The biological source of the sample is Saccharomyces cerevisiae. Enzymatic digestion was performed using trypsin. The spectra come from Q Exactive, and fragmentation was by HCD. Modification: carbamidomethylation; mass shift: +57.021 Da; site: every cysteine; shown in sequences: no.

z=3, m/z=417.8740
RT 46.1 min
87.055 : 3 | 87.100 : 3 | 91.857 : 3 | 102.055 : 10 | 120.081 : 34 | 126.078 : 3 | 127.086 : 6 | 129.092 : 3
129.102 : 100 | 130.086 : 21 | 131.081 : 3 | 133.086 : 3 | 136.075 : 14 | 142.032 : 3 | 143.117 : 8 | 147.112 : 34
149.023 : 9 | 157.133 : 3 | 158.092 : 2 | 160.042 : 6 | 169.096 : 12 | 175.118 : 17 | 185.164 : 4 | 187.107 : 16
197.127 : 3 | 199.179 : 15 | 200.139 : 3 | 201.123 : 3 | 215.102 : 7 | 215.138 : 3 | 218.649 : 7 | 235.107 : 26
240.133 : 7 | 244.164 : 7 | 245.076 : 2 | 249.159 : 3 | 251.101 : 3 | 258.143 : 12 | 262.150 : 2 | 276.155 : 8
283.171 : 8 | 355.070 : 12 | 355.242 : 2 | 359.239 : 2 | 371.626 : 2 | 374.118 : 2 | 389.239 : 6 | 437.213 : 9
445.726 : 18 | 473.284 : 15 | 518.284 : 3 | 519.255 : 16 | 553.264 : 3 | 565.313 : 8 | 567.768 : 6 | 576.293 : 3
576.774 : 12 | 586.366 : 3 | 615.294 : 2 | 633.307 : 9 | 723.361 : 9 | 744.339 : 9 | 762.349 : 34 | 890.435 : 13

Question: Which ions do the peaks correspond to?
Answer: immonium E 102.055; immonium F 120.081; y1-H2O 129.102; y1-NH3 130.086; y1 147.112; a2 187.107; b2 215.102; int ED 245.076; y2-H2O 258.143; y2 276.155; int EDE 374.118; y3 389.239; y7-NH3++ 437.213; y7++ 445.726; y4 518.284; y8++ 519.255; y9-H2O++ 567.768; y9++ 576.774; y5-H2O 615.294; y5 633.307; y6-H2O 744.339; y6 762.349; y7 890.435

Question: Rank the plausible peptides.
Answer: {"VDFKEDELEK": "firm"}